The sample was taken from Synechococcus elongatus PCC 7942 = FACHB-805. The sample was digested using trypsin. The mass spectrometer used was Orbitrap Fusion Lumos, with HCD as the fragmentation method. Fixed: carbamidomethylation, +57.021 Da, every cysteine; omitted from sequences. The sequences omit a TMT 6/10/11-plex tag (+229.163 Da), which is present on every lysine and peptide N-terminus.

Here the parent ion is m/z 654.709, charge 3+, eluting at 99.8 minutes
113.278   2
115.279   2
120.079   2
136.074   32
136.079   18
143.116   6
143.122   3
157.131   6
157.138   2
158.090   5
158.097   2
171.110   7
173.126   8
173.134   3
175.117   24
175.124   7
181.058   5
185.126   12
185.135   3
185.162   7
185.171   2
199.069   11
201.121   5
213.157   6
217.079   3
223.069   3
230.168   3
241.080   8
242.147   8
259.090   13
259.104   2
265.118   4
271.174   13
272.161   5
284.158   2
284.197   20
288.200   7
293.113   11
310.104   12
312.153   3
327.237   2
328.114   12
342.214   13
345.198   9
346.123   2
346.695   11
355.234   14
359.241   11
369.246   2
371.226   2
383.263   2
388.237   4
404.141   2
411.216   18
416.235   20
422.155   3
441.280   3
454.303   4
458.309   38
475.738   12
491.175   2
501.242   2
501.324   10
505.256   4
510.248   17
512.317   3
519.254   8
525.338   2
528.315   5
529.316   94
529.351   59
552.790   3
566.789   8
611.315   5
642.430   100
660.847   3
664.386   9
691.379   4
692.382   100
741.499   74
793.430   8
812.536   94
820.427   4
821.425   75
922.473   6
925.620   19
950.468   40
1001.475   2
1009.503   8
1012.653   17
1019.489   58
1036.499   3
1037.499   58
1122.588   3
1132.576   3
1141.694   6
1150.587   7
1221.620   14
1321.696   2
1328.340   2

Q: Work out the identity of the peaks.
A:
175.117 → y1
288.200 → y2
359.241 → y3
458.309 → y4
529.351 → y5
642.430 → y6
741.499 → y7
812.536 → y8
925.620 → y9
1012.653 → y10
1141.694 → y11
345.198 → b1
416.235 → b2
529.316 → b3
692.382 → b4
821.425 → b5
950.468 → b6
1037.499 → b7
1150.587 → b8
1221.620 → b9
158.090 → y1-17
271.174 → y2-17
342.214 → y3-17
441.280 → y4-17
512.317 → y5-17
1019.489 → b7-18
1132.576 → b8-18
388.237 → a2
501.324 → a3
664.386 → a4
793.430 → a5
922.473 → a6
1009.503 → a7
1122.588 → a8
143.116 → int. AV-28
157.131 → int. AL-28
171.110 → int. AV
173.126 → int. SL-28
185.126 → int. AL
185.162 → int. VI-28
199.069 → int. ES-18
201.121 → int. SL
213.157 → int. VI
217.079 → int. ES
241.080 → int. EE-18
242.147 → int. AVA
259.090 → int. EE
265.118 → int. YE-28
272.161 → int. SLA
284.197 → int. LAV
293.113 → int. YE
328.114 → int. EES-18
346.123 → int. EES
355.234 → int. AVIA
371.226 → int. SLAV
383.263 → int. VIAV
404.141 → int. YEE-18
422.155 → int. YEE
136.074 → immonium Y
230.168 → cleaved tag

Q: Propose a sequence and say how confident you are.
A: DALYEESLAVIAVALR
ID confidence: 99%

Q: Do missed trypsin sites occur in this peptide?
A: Zero missed sites.

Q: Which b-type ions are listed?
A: b1, b2, b3, b4, b5, b6, b7, b8 and b9.